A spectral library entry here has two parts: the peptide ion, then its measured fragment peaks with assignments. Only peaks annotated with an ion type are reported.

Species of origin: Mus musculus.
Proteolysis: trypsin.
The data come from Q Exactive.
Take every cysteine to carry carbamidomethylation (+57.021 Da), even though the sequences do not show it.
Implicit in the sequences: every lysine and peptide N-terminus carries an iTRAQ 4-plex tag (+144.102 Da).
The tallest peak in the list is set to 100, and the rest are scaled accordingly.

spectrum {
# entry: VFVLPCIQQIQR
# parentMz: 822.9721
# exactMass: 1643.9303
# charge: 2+
101.071 <7> (Q immonium); 120.081 <26> (F immonium); 145.108 <48> (cleaved tag); 158.092 <8> (y1-NH3+); 175.119 <45> (y1+)
216.182 <16> (a1+); 244.177 <36> (b1+); 257.127 <12> (int QQ); 258.090 <18> (int PC); 371.175 <18> (int LPC)
391.246 <50> (b2+); 462.320 <22> (a3+); 490.315 <49> (b3+); 499.232 <12> (int PCIQ); 627.292 <14> (int PCIQQ)
740.377 <12> (int PCIQQI); 945.487 <8> (y7+); 1025.523 <9> (y8-NH3+); 1042.546 <100> (y8+); 1155.632 <32> (y9+)
1254.703 <14> (y10+); 1401.768 <21> (y11+)
}
P(correct): 0.99

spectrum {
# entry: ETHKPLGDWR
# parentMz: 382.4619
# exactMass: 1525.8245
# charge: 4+
110.071 <47> (H immonium); 145.108 <43> (cleaved tag); 158.092 <8> (y1-NH3+); 159.092 <21> (W immonium); 175.119 <30> (y1+)
246.157 <15> (a1+); 256.633 <8> (b3++); 274.152 <18> (b1+); 344.172 <13> (y2-NH3+); 361.198 <100> (y2+)
375.200 <13> (b2+); 392.732 <12> (b4++); 533.247 <12> (y4+); 646.331 <13> (y5+); 743.384 <7> (y6+)
}
P(correct): 0.99

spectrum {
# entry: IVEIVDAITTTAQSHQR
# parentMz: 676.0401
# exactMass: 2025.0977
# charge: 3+
110.071 <7> (H immonium); 145.108 <8> (cleaved tag); 175.119 <12> (y1+); 215.103 <12> (int VD); 215.139 <6> (int IT)
258.193 <11> (b1+); 303.177 <8> (y2+); 357.261 <11> (b2+); 363.685 <5> (y6++); 414.209 <6> (y7++)
423.209 <5> (y3-NH3+); 440.236 <10> (y3+); 458.310 <5> (a3+); 486.304 <77> (b3+); 527.268 <21> (y4+)
571.394 <5> (a4+); 599.389 <80> (b4+); 638.300 <6> (y5-NH3+); 655.327 <24> (y5+); 698.457 <23> (b5+)
709.335 <6> (y6-NH3+); 726.364 <36> (y6+); 810.387 <6> (y7-NH3+); 813.484 <100> (b6+); 827.412 <44> (y7+)
884.521 <41> (b7+); 911.436 <6> (y8-NH3+); 928.459 <43> (y8+); 1011.493 <6> (y9-H2O+); 1012.483 <7> (y9-NH3+)
1029.507 <66> (y9+); 1142.591 <9> (y10+)
}
P(correct): 0.99

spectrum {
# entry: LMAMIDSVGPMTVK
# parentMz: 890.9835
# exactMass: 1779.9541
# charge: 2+
145.109 <55> (cleaved tag); 155.081 <6> (int GP); 203.085 <6> (int MA); 230.198 <16> (a1+); 258.193 <37> (b1+)
291.215 <89> (y1+); 389.233 <24> (b2+); 390.283 <28> (y2+); 432.277 <7> (a3+); 460.271 <100> (b3+)
491.332 <26> (y3+); 563.317 <15> (a4+); 591.311 <39> (b4+); 704.395 <8> (b5+); 719.425 <27> (y5+)
776.446 <43> (y6+); 819.421 <17> (b6+); 875.512 <10> (y7+); 888.447 <9> (b7-H2O+); 906.452 <7> (b7+)
962.549 <12> (y8+); 1077.570 <12> (y9+)
}
P(correct): 0.99

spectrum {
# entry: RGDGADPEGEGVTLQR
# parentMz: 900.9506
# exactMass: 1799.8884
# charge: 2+
158.092 <4> (y1-NH3+); 175.119 <25> (y1+); 227.103 <6> (int PE); 284.124 <4> (int ADP); 286.151 <9> (y2-NH3+)
303.177 <4> (y2+); 413.166 <6> (int ADPE); 456.232 <13> (b3-NH3+); 470.188 <5> (int PEGEG); 473.258 <24> (b3+)
513.254 <5> (b4-NH3+); 569.256 <4> (int PEGEGV); 573.323 <4> (a5+); 584.294 <7> (b5-NH3+); 593.265 <5> (b11++)
601.317 <6> (b5+); 673.399 <15> (y6+); 699.318 <27> (b6-NH3+); 716.344 <100> (b6+); 859.463 <16> (y8+)
1067.547 <7> (y10-H2O+); 1085.558 <80> (y10+); 1185.526 <4> (b11+); 1328.644 <4> (y13+)
}
P(correct): 0.99